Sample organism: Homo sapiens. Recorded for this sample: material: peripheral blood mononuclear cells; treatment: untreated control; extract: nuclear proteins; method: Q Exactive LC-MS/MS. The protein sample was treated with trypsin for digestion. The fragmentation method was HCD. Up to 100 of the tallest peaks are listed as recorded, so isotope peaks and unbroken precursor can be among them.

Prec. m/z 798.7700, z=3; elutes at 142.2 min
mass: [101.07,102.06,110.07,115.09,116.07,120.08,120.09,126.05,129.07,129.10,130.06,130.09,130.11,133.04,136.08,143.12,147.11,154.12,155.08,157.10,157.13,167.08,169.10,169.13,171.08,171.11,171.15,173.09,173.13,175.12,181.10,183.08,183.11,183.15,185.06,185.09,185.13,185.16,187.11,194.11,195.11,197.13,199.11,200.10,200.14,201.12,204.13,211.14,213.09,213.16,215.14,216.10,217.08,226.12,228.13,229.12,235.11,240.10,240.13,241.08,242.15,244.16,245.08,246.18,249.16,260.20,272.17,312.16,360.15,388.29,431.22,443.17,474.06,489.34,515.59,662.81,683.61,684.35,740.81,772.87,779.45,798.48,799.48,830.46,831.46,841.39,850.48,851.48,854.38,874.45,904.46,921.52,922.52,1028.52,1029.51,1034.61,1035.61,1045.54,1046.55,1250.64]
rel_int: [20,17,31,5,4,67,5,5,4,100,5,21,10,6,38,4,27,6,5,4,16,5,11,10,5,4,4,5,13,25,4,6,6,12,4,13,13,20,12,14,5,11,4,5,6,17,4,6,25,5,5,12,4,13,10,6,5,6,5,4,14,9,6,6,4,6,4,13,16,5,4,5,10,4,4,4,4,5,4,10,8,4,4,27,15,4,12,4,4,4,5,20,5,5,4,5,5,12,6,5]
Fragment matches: 101.07 is imm. Q | 102.06 is imm. E | 120.08 is imm. F | 129.10 is y1-18 | 130.09 is y1-17 | 130.11 is y1-18 M+1 | 136.08 is imm. Y | 147.11 is y1 | 242.15 is int(VAA) | 260.20 is y2 | 388.29 is y3 | 443.17 is int(TPDE) | 489.34 is y4 | 779.45 is b6 | 830.46 is y7 | 850.48 is b7 | 851.48 is b7 M+1 | 921.52 is b8 | 922.52 is b8 M+1 | 1028.52 is y9-17 | 1034.61 is b9 | 1035.61 is b9 M+1 | 1045.54 is y9 | 1046.55 is y9 M+1
Best match: KYLQFVAALTDVNTPDETKLK
Reliability: 99%
Formula: C109H176N26O34 | Monoisotopic mass: 2393.2842 Da | Precursor mass error: +1.6 ppm | Order not fixed by the main ion series: K1-V6, T10-V12, N13-T14, P15-E17